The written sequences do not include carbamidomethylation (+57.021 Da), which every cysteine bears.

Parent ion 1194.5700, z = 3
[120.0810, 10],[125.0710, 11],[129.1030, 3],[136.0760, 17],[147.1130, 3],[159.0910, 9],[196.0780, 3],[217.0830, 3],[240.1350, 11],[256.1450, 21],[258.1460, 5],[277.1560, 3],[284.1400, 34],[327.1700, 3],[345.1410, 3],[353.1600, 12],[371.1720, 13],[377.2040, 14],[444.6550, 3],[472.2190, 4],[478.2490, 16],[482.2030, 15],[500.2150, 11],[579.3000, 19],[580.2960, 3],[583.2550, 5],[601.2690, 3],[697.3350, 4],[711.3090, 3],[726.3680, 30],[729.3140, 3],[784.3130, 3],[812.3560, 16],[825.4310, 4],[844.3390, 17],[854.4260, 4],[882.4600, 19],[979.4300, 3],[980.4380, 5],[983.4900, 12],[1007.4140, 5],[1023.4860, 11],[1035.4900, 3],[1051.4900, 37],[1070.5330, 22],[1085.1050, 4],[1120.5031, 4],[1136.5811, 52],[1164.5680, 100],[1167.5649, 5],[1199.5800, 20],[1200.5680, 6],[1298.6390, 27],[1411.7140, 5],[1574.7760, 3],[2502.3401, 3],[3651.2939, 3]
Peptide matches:
1. FYTERDPAAIPWSETGADYIVESTGVFTTTEK	99%
Molecular formula: C162H237N37O55; Calculated monoisotopic mass: 3580.6886 Da; Precursor error: -0.1 ppm; Matched intensity: 77%; Bonds covered: 18 of 31; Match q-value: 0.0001; Protein: Glyceraldehyde-3-phosphate dehydrogenase (gpd-1, P54118); Residues: 75-106; Species: Neurospora crassa; Precursor neutral mass: 3580.688 Da; Order not fixed by the main ion series: F1-R5, P7-A8, P11-D18, T30-E31
Ion assignments: y1 at 147.1130, y3 at 377.2040, y4 at 478.2490, y5 at 579.3000, y6 at 726.3680, y7 at 825.4310, y8 at 882.4600, y9 at 983.4900, y10 at 1070.5330, y11 at 1199.5800, y12 at 1298.6390, y13 at 1411.7140, y14 at 1574.7760, b5 at 697.3350, b6 at 812.3560, b8 at 980.4380, b9 at 1051.4900, b10 at 1164.5680, y1-H2O at 129.1030, y2-H2O at 258.1460, y22-H2O++ at 1200.5680, a9 at 1023.4860, internal-SE at 217.0830, internal-PAA at 240.1350, internal-PW-CO at 256.1450, internal-YI at 277.1560, internal-PW at 284.1400, internal-TGAD at 345.1410, internal-PWS-H2O at 353.1600, internal-PWS at 371.1720, internal-PWSE at 500.2150, F immonium at 120.0810, Y immonium at 136.0760, W immonium at 159.0910

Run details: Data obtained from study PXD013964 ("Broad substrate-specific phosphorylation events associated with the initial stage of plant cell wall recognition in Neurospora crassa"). The sample material stems from Neurospora crassa. Sample details: strain: FGSC 2489; genotype: wild type; medium: Vogel's salts, pre-grown on 2% sucrose; treatment: D-xylose; dose: 2 mM; time: 2 minute. Digestion: trypsin. Instrument used: Q Exactive.